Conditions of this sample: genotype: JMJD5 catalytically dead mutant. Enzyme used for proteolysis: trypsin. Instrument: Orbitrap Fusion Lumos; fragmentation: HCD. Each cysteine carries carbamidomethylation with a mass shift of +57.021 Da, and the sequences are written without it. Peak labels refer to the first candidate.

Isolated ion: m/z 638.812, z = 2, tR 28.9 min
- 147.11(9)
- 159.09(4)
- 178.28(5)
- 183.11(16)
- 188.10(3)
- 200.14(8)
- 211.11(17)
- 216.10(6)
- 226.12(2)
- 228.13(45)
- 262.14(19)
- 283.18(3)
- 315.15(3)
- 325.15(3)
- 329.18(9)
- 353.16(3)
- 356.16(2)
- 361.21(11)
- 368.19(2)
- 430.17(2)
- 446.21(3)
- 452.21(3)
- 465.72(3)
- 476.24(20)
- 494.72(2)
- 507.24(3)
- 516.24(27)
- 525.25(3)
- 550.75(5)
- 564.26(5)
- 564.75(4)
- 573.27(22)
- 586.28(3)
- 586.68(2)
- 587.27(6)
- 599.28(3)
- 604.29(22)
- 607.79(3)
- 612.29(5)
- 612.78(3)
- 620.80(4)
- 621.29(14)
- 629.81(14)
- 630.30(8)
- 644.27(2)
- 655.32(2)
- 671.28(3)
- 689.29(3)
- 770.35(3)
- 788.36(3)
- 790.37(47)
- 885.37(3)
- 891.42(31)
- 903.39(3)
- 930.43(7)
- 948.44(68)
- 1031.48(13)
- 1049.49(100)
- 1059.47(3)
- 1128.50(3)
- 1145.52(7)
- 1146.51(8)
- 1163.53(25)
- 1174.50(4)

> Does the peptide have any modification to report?
No reportable modification.

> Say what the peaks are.
147.11: y1; 262.14: y2; 361.21: y3; 476.24: y4; 604.29: y5; 790.37: y6; 891.42: y7; 446.21: y7²⁺; 948.44: y8; 1049.49: y9; 525.25: y9²⁺; 1163.53: y10; 228.13: b2; 329.18: b3; 586.28: y5-H2O; 587.27: y5-NH3; 930.43: y8-H2O; 465.72: y8-H2O²⁺; 1031.48: y9-H2O; 516.24: y9-H2O²⁺; 1145.52: y10-H2O; 1146.51: y10-NH3; 573.27: y10-H2O²⁺; 211.11: b2-NH3; 368.19: b4-H2O; 655.32: b6-H2O; 200.14: a2; 629.81: prec-H2O²⁺; 630.30: prec-NH3²⁺; 188.10: int NT-CO; 216.10: int NT; 315.15: int WQ; 430.17: int WQD; 159.09: immonium W

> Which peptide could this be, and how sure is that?
LNTGTWQDVDK - confident, 99%

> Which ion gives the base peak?
The ion observed at m/z 1049.49 is y9. It represents the last 9 residues (TGTWQDVDK), charge 1+.

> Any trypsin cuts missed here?
Missed sites: 0.

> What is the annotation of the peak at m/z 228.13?
The peak at m/z 228.13 is assigned to b2, which represents the first 2 residues (LN), charge 1+.